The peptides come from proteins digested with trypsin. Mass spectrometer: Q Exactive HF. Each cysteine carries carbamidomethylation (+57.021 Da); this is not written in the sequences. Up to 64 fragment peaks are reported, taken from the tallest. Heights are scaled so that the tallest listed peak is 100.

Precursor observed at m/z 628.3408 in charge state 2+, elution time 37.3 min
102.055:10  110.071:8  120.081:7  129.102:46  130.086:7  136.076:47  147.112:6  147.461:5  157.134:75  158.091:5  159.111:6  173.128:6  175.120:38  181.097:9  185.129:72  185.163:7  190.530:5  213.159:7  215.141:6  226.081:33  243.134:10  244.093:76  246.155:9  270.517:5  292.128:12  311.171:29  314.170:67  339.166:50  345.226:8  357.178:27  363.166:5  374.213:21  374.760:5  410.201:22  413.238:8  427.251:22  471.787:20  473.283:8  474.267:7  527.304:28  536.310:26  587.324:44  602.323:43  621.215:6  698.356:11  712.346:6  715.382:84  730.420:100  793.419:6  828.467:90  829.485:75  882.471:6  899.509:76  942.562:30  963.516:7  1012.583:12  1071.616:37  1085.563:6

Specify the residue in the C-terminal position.
Arginine, R.

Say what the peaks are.
175.120 = y1+; 246.155 = y2+; 374.213 = y3+; 473.283 = y4+; 587.324 = y5+; 715.382 = y6+; 828.467 = y7+; 899.509 = y8+; 1012.583 = y9+; 244.093 = b2+; 357.178 = b3+; 882.471 = b8+; 158.091 = y1-NH3+; 698.356 = y6-NH3+; 226.081 = b2-H2O+; 339.166 = b3-H2O+; 410.201 = b4-H2O+; 102.055 = a1+

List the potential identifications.
ENLALQNVQAR
Posterior probability: 99%
Likely also present: ALELVKQEGLR [z=2] - 185.129 = b2+; 314.170 = b3+; 345.226 = y3+; 427.251 = b4+; 474.267 = y4+; 602.323 = y5+; 730.420 = y6+; 829.485 = y7+; 1071.616 = y9+